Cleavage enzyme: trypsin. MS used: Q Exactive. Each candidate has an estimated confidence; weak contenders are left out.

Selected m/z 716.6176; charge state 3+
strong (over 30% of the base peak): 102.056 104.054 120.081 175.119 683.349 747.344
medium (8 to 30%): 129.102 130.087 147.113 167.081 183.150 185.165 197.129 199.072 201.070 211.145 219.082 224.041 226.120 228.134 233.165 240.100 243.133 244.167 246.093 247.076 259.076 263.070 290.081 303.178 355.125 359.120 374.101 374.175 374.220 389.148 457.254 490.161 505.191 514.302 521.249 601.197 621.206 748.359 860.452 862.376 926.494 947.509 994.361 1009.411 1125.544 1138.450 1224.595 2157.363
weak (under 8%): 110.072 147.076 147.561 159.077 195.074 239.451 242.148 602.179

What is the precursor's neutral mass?
2146.831 Da, from (m/z − 1.00728) × 3.

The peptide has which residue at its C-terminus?
R = arginine.

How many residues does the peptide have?
17 residues in total.

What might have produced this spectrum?
MDENMEFLEM[+15.9949]DPEM[+15.9949]AQR
Posterior probability: 0.99
Close rivals: n/a

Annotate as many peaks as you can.
y1 +R = 175.119, y2 +Q = 303.178, y3 +A = 374.220, y4 +M[+15.9949] = 521.249, y6 +PE = 747.344, y6²⁺ = 374.175, y7 +D = 862.376, y8 +M[+15.9949] = 1009.411, y9 +E = 1138.450, b2 +MD = 247.076, b4 +EN = 490.161, b5 +M = 621.206, y4-CH4SO = 457.254, y6-CH4SO = 683.349, a2 = 219.082, DEN internal = 359.120, imm E = 102.056, imm M = 104.054, imm F = 120.081

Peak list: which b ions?
b2, b4 and b5.